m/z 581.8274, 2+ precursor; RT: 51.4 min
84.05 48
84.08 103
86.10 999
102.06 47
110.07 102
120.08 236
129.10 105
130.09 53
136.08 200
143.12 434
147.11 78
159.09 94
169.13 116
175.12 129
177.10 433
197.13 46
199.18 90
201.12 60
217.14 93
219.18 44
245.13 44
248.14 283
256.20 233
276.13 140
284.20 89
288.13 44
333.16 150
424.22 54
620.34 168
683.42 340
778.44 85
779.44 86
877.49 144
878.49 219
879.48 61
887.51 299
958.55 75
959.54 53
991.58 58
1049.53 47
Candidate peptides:
1) (+57.02)-FAGFPALINR | 85%
Mods: carbamidomethylation on the N-terminus | Monoisotopic mass: 1161.6295 Da | Cleavages seen: 5 of 9 | Source protein: Maltase-glucoamylase (MGAM, O43451) | Species: Homo sapiens | Observed mass: 1161.640 Da | Order taken from the database: P5-N9
Marked peaks: imm. L/I (86.10), imm. F (120.08), y1 (175.12), a1 (177.10), a2 (248.14), b2 (276.13), b3 (333.16), y6 (683.42), y8 (887.51), y9 (958.55)

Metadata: Sample source (organism): Homo sapiens. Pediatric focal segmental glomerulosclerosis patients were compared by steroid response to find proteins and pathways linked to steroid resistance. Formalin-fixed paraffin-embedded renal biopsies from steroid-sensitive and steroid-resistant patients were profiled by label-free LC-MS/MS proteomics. Experimental condition: material: kidney biopsy, formalin-fixed paraffin-embedded; clinical group: focal segmental glomerulosclerosis (children). Proteins were subjected to digestion with trypsin. Instrument and fragmentation method: Q Exactive HF, HCD.